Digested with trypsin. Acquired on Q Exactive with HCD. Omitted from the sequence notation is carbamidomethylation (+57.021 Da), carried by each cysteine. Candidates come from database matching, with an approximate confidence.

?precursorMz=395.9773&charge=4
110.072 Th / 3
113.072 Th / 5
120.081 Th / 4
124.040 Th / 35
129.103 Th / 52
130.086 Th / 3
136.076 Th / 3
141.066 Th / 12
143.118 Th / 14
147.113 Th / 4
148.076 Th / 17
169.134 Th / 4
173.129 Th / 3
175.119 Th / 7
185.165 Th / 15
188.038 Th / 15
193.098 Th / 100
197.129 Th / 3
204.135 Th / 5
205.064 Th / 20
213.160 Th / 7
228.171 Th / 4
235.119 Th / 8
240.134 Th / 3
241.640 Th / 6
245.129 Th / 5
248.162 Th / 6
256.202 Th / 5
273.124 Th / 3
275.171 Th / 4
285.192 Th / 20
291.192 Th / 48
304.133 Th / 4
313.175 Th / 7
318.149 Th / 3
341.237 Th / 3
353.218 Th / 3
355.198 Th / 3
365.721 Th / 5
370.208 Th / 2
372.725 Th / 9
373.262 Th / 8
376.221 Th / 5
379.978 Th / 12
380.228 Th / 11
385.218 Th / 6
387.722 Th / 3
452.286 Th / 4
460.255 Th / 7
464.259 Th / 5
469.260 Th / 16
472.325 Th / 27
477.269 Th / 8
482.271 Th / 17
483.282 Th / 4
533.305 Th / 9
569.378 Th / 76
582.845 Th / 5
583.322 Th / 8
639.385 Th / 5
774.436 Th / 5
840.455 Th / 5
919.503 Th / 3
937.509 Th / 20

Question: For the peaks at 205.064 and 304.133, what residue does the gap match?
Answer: The observed gap, 99.069, agrees with the residue mass of valine (V), 99.068.

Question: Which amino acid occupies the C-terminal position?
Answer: K (lysine).

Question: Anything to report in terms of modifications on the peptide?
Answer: Reportable modification: yes; oxidation on M2.

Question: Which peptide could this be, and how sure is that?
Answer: GM(+15.99)VLVKPGSITPHTK
Reliability: 0.99
Competing matches: -

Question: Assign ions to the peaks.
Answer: immonium H 110.072; y1-H2O 129.103; y1-NH3 130.086; b2-CH4SO 141.066; y1 147.113; b2 205.064; b3-CH4SO 240.134; y4²⁺ 241.640; y2 248.162; b3 304.133; y9³⁺ 313.175; b4-CH4SO 353.218; internal PGSI 355.198; internal KPGS 370.208; prec-CH4SO⁴⁺ 379.978; prec-CH4SO⁴⁺ iso1 380.228; y3 385.218; b5-CH4SO 452.286; y9-H2O²⁺ 460.255; y4-H2O 464.259; y9²⁺ 469.260; y4 482.271; y10²⁺ 533.305; y11²⁺ 582.845; y5 583.322; y12²⁺ 639.385; y8 840.455; y9-H2O 919.503; y9 937.509

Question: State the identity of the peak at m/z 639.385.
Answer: At m/z 639.385: y12²⁺, corresponding to the last 12 residues (LVKPGSITPHTK), charge 2+.

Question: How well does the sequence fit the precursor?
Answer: Expected m/z 395.9762; deviation +2.8 ppm.

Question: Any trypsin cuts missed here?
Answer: None present.

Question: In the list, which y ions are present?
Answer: y1, y2, y3, y4, y5, y8, y9, y10, y11 and y12.